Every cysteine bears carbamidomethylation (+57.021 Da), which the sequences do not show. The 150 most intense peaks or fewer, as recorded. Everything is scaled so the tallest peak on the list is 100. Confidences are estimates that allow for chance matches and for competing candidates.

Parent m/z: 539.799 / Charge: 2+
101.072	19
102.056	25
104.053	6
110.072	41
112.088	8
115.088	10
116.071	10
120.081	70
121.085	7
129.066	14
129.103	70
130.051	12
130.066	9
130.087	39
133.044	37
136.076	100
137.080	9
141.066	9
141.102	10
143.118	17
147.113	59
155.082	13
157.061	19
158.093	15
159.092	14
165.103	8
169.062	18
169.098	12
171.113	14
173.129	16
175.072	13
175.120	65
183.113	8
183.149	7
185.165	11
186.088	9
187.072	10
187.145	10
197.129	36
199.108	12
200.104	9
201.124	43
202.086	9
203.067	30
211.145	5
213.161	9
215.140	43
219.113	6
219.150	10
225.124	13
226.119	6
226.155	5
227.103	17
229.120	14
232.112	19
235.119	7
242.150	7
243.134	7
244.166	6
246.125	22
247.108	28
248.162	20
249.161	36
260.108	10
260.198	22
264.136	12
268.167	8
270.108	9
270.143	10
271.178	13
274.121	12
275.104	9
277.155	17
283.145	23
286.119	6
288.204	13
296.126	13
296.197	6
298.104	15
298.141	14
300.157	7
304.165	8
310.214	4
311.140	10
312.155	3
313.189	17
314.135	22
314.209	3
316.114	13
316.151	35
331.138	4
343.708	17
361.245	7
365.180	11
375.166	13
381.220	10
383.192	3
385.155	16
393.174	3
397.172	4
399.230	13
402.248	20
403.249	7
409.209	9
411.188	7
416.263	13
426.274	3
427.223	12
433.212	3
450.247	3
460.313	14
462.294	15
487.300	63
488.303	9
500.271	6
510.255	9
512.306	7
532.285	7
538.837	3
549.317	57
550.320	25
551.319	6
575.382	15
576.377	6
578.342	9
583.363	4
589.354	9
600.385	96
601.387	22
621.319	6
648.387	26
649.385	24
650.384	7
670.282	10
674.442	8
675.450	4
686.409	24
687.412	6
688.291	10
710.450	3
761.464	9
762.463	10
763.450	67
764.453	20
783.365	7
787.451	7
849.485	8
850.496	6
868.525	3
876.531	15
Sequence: SDLYLAQLR (0.99)
Modified residues: none; Explained intensity: 27%; Backbone bonds with an ion: 7 of 8; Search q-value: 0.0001; From protein: Hyphal anastamosis-8 protein (ham-8, Q7SEK3); Residues: 347-355; Taxon: Neurospora crassa; Neutral mass: 1077.583 Da; Residues the ladder does not order: S1-D2
Interpreted peaks:
ion	m/z
immonium Y	136.076
y5	600.385
y6	763.450
y1	175.120
y4	487.300
b3	316.151
b2	203.067
y5 isotope	601.387
y6 isotope	764.453
immonium Q	101.072
internal-LAQ	313.189
y1-NH3	158.093
y7	876.531
b3-H2O	298.141
a2	175.072
y3	416.263
y2	288.204
y2-NH3	271.178
immonium Y isotope	137.080
y4 isotope	488.303
immonium R-NH3	112.088
y5-NH3	583.363
internal-LAQL	426.274

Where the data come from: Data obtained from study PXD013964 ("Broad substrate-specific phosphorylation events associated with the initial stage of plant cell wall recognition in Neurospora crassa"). Source organism: Neurospora crassa. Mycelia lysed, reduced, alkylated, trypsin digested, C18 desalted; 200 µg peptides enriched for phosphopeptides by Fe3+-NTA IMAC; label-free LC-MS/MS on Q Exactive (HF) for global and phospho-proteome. The sample: strain: FGSC 2489; genotype: wild type; medium: Vogel's salts, pre-grown on 2% sucrose; treatment: cellobiose; dose: 0.5%; time: 2 minute. Proteins were subjected to digestion with trypsin.